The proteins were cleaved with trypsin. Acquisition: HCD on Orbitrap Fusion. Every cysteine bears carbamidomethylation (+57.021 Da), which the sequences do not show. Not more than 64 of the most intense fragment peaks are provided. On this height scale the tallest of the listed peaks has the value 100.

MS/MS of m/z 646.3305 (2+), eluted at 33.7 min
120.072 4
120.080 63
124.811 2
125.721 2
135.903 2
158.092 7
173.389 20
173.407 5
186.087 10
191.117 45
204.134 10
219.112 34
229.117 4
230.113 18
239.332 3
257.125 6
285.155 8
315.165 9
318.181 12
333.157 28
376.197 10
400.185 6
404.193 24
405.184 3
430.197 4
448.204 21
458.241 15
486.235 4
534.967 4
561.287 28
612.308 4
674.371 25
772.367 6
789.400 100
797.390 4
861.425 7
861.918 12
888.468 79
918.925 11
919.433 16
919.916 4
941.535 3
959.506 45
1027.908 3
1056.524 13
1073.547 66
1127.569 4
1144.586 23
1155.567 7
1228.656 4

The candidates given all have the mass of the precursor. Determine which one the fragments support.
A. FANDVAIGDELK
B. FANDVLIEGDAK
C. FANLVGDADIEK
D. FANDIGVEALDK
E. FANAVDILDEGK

Choice E, FANAVDILDEGK.

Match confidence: 99%
Peaks accounted for:
ion	m/z
y7	789.40
y8	888.47
y10	1073.55
immonium F	120.08
a2	191.12
y9	959.51
b2	219.11
b3	333.16
y5	561.29
y6	674.37
b4	404.19
y11	1144.59
y4	448.20
y10-NH3	1056.52
a4	376.20
internal-AN	186.09
y2	204.13
y3-H2O	315.17
internal-NAV	285.16
internal-AN-CO	158.09
y7-NH3	772.37
internal-ANA	257.13
internal-NAVD	400.19
b5-NH3	486.24
y4-H2O	430.20
y11-NH3	1127.57
internal-DI	229.12